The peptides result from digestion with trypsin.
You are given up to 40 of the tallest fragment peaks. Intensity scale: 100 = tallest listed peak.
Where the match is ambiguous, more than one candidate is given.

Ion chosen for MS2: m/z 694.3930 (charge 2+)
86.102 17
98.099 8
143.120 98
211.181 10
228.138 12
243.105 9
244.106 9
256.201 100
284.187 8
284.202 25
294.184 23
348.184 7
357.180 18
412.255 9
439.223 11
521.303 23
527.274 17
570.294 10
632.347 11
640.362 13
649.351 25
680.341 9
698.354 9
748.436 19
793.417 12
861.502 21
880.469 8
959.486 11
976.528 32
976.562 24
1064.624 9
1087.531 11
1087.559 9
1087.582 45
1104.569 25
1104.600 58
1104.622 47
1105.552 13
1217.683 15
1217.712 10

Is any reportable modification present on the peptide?
Yes, the following: carbamidomethylation on the N-terminus.

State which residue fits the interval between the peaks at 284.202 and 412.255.
Between the peaks lies a gap of 128.053, matching glutamine (Q), for which the residue mass is 128.059.

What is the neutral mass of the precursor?
By the relation M = (m/z − 1.00728) × 2, M is 1386.771 Da.

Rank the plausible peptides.
(cam)-IIQDLVQNIFK
Posterior probability: 0.85
Other candidates: anything else 0.15

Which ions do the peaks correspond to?
a1 at 143.12, internal QN at 243.11, a2 at 256.20, b2 at 284.20, y2 at 294.18, b3 at 412.26, y4 at 521.30, b4 at 527.27, y5-NH3 at 632.35, b5 at 640.36, y6 at 748.44, y7 at 861.50, y8 at 976.56, y9-NH3 at 1087.58, y9 at 1104.60, y10 at 1217.68

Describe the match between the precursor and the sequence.
The error is -11.3 ppm, given a calculated m/z of 694.4008.

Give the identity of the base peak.
The ion observed at m/z 256.201 is a2. It represents the first 2 residues (II), charge 1+, minus CO.

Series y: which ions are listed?
y2, y4, y6, y7, y8, y9 and y10.

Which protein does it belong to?
5'-nucleotidase SurE (surE, A0A2A6YMQ3, Helicobacter pylori), residues 149 to 159.